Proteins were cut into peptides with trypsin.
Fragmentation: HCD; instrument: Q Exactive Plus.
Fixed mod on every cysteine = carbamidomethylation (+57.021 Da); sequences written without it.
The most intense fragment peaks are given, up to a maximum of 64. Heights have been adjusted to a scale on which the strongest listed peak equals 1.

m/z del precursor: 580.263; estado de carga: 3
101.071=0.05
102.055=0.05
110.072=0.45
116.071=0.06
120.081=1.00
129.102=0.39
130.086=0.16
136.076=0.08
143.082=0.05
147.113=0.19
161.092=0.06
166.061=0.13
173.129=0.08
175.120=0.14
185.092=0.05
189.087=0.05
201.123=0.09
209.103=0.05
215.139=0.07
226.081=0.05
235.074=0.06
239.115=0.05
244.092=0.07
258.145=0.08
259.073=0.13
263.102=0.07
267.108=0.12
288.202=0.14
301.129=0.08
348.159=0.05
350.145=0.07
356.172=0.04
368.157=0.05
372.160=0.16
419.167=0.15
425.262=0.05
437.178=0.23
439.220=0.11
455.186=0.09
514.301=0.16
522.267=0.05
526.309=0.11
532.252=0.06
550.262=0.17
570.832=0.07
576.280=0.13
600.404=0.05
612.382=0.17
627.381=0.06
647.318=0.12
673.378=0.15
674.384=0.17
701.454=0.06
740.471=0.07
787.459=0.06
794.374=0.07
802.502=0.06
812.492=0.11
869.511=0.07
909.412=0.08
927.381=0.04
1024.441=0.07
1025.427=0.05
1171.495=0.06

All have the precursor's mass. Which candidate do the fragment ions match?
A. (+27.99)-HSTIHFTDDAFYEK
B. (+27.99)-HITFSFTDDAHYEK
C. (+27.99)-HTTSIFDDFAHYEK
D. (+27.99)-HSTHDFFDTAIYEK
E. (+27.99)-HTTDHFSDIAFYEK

C fits best.

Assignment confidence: 0.90
Identified fragments: 102.055 immonium E, 110.072 immonium H, 120.081 immonium F, 129.102 y(1)-H2O+, 130.086 y(1)-NH3+, 136.076 immonium Y, 147.113 y(1)+, 161.092 TS-CO internal, 166.061 b(1)+, 173.129 SI-CO internal, 189.087 TS internal, 201.123 SI internal, 209.103 AH internal, 239.115 a(2)+, 258.145 y(2)-H2O+, 263.102 FD internal, 267.108 b(2)+, 301.129 HY internal, 350.145 b(3)-H2O+, 356.172 FAH internal, 368.157 b(3)+, 437.178 b(4)-H2O+, 439.220 y(3)+, 455.186 b(4)+, 550.262 b(5)-H2O+, 576.280 y(4)+, 647.318 y(5)+, 794.374 y(6)+, 909.412 y(7)+, 927.381 b(8)-H2O+, 1024.441 y(8)+, 1171.495 y(9)+